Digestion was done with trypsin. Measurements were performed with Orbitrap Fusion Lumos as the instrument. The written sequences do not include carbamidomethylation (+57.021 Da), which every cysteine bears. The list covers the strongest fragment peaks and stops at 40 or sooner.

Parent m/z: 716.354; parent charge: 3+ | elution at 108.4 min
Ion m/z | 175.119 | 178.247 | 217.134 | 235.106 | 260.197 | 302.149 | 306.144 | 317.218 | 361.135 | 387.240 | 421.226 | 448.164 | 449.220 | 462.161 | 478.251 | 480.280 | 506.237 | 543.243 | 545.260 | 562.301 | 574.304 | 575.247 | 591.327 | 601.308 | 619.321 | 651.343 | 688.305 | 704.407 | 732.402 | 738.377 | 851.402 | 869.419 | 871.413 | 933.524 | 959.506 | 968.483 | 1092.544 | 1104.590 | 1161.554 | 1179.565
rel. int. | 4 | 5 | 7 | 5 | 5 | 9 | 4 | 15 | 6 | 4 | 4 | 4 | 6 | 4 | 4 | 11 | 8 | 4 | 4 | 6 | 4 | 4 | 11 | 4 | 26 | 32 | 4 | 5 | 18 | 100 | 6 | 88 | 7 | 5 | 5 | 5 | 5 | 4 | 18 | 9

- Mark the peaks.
  y2 (260.197), int. GPF (302.149), y3 (317.218), int. STGD (361.135), int. PFGF (449.220), y4 (480.280), int. PFGFI (562.301), a6 (591.327), b6-H2O (601.308), b6 (619.321), y6 (651.343), a7 (704.407), b7 (732.402), y7 (738.377), y8-H2O (851.402), y8 (869.419), b10-H2O (959.506), y9 (968.483), b11 (1092.544), b12-H2O (1161.554), b12 (1179.565)

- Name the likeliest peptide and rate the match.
  LGPFGFISTGDSVMSGNYGLK
Estimated confidence: 99%
Lower-ranked matches: none in contention

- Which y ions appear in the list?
  y2, y3, y4, y6, y7, y8 and y9.

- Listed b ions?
  b6, b7, b11 and b12.